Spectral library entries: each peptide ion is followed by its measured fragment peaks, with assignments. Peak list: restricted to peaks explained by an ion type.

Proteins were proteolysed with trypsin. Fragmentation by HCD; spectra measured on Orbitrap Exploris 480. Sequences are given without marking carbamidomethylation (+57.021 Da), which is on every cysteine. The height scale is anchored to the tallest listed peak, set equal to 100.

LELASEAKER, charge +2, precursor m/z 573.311
Peak: 102.055, Intensity: 6 imm E
Peak: 157.133, Intensity: 8 internal LA-CO
Peak: 175.119, Intensity: 32 y1+
Peak: 185.129, Intensity: 7 internal LA
Peak: 215.138, Intensity: 57 a2+
Peak: 243.133, Intensity: 100 b2+
Peak: 304.161, Intensity: 4 y2+
Peak: 356.217, Intensity: 23 b3+
Peak: 360.187, Intensity: 10 y6++
Peak: 395.706, Intensity: 14 y7++
Peak: 427.257, Intensity: 4 b4+
Peak: 432.256, Intensity: 6 y3+
Peak: 443.241, Intensity: 9 y8-H2O++
Peak: 452.247, Intensity: 64 y8++
Peak: 503.296, Intensity: 15 y4+
Peak: 507.764, Intensity: 13 y9-H2O++
Peak: 516.768, Intensity: 26 y9++
Peak: 564.793, Intensity: 10 precursor-NH3++
Peak: 632.335, Intensity: 17 y5+
Peak: 719.367, Intensity: 76 y6+
Peak: 772.394, Intensity: 4 y7-H2O+
Peak: 790.404, Intensity: 89 y7+
Peak: 903.487, Intensity: 91 y8+
Peak: 1032.531, Intensity: 16 y9+
Confidence in the match: 0.99

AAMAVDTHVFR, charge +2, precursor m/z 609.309
Peak: 104.053, Intensity: 94 imm M
Peak: 110.071, Intensity: 23 imm H
Peak: 115.086, Intensity: 28 a2+
Peak: 120.081, Intensity: 9 imm F
Peak: 143.081, Intensity: 24 b2+
Peak: 175.090, Intensity: 16 internal AM-CO
Peak: 175.119, Intensity: 19 y1+
Peak: 203.084, Intensity: 22 internal AM
Peak: 274.121, Intensity: 53 b3+
Peak: 317.165, Intensity: 8 a4+
Peak: 322.187, Intensity: 17 y2+
Peak: 330.185, Intensity: 6 y5++
Peak: 345.158, Intensity: 31 b4+
Peak: 387.697, Intensity: 6 y6++
Peak: 421.255, Intensity: 12 y3+
Peak: 437.232, Intensity: 18 y7++
Peak: 472.750, Intensity: 30 y8++
Peak: 538.271, Intensity: 37 y9++
Peak: 558.314, Intensity: 18 y4+
Peak: 573.792, Intensity: 15 y10++
Peak: 659.362, Intensity: 49 y5+
Peak: 774.388, Intensity: 100 y6+
Peak: 873.456, Intensity: 86 y7+
Peak: 944.494, Intensity: 87 y8+
Peak: 1075.534, Intensity: 32 y9+
Confidence in the match: 0.99

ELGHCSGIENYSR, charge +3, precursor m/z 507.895
Peak: 102.055, Intensity: 54 a1+
Peak: 110.071, Intensity: 14 imm H
Peak: 136.076, Intensity: 35 imm Y
Peak: 143.118, Intensity: 96 internal LG-CO
Peak: 171.113, Intensity: 34 internal LG
Peak: 175.119, Intensity: 30 y1+
Peak: 195.088, Intensity: 13 internal GH
Peak: 215.139, Intensity: 25 a2+
Peak: 261.126, Intensity: 17 y4-H2O++
Peak: 262.151, Intensity: 31 y2+
Peak: 419.203, Intensity: 13 b4-H2O+
Peak: 425.213, Intensity: 33 y3+
Peak: 522.229, Intensity: 11 y4-NH3+
Peak: 539.256, Intensity: 75 y4+
Peak: 579.229, Intensity: 10 b5-H2O+
Peak: 650.288, Intensity: 32 y5-H2O+
Peak: 651.278, Intensity: 26 y5-NH3+
Peak: 666.264, Intensity: 12 b6-H2O+
Peak: 668.299, Intensity: 100 y5+
Peak: 723.287, Intensity: 75 b7-H2O+
Peak: 741.295, Intensity: 34 b7+
Peak: 836.371, Intensity: 20 b8-H2O+
Peak: 838.396, Intensity: 9 y7+
Peak: 854.379, Intensity: 11 b8+
Peak: 1085.461, Intensity: 9 y9+
Confidence in the match: 0.99

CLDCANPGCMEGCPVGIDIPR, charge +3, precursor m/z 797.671
Peak: 104.053, Intensity: 16 imm M
Peak: 133.043, Intensity: 26 a1+
Peak: 169.133, Intensity: 21 internal PV-CO
Peak: 175.119, Intensity: 9 y1+
Peak: 197.128, Intensity: 10 internal PV
Peak: 246.127, Intensity: 9 a2+
Peak: 254.150, Intensity: 14 internal PVG
Peak: 261.090, Intensity: 6 internal ME
Peak: 272.170, Intensity: 32 y2+
Peak: 315.111, Intensity: 12 internal PGC
Peak: 385.255, Intensity: 22 y3+
Peak: 389.145, Intensity: 8 b3+
Peak: 433.757, Intensity: 25 y8++
Peak: 500.282, Intensity: 15 y4+
Peak: 575.193, Intensity: 17 internal PGCME
Peak: 613.368, Intensity: 6 y5+
Peak: 620.214, Intensity: 9 b5+
Peak: 670.388, Intensity: 48 y6+
Peak: 717.239, Intensity: 8 b6-NH3+
Peak: 734.255, Intensity: 30 b6+
Peak: 769.455, Intensity: 12 y7+
Peak: 829.379, Intensity: 13 y15++
Peak: 829.877, Intensity: 15 y15++ isotope
Peak: 866.508, Intensity: 100 y8+
Peak: 1026.534, Intensity: 12 y9+
Peak: 1048.354, Intensity: 9 b9+
Peak: 1083.566, Intensity: 40 y10+
Peak: 1212.610, Intensity: 11 y11+
Peak: 1343.652, Intensity: 7 y12+
Confidence in the match: 0.99

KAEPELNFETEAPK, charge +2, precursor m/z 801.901
Peak: 101.107, Intensity: 11 a1+
Peak: 102.055, Intensity: 5 imm E
Peak: 129.102, Intensity: 47 y1-H2O+
Peak: 147.113, Intensity: 11 y1+
Peak: 182.128, Intensity: 3 b2-H2O+
Peak: 183.112, Intensity: 4 b2-NH3+
Peak: 200.139, Intensity: 11 b2+
Peak: 226.155, Intensity: 9 y2-H2O+
Peak: 227.101, Intensity: 4 internal EP
Peak: 244.165, Intensity: 73 y2+
Peak: 311.171, Intensity: 16 b3-H2O+
Peak: 312.156, Intensity: 5 b3-NH3+
Peak: 315.203, Intensity: 17 y3+
Peak: 329.181, Intensity: 52 b3+
Peak: 340.184, Intensity: 3 internal PEL
Peak: 444.245, Intensity: 4 y4+
Peak: 454.229, Intensity: 3 internal PELN
Peak: 545.291, Intensity: 8 y5+
Peak: 555.270, Intensity: 5 b5+
Peak: 580.283, Intensity: 4 b10++
Peak: 635.803, Intensity: 3 b11-H2O++
Peak: 637.815, Intensity: 17 y11++
Peak: 668.362, Intensity: 7 b6+
Peak: 674.330, Intensity: 6 y6+
Peak: 702.335, Intensity: 4 y12++
Peak: 782.400, Intensity: 4 b7+
Peak: 792.902, Intensity: 12 precursor-H2O++
Peak: 793.391, Intensity: 17 precursor-NH3++
Peak: 821.397, Intensity: 9 y7+
Peak: 929.471, Intensity: 3 b8+
Peak: 935.443, Intensity: 19 y8+
Peak: 1048.532, Intensity: 10 y9+
Peak: 1058.519, Intensity: 7 b9+
Peak: 1141.553, Intensity: 3 b10-H2O+
Peak: 1159.553, Intensity: 5 b10+
Peak: 1177.569, Intensity: 5 y10+
Peak: 1274.624, Intensity: 100 y11+
Peak: 1288.610, Intensity: 12 b11+
Peak: 1359.640, Intensity: 37 b12+
Peak: 1403.672, Intensity: 16 y12+
Peak: 1474.708, Intensity: 22 y13+
Confidence in the match: 0.99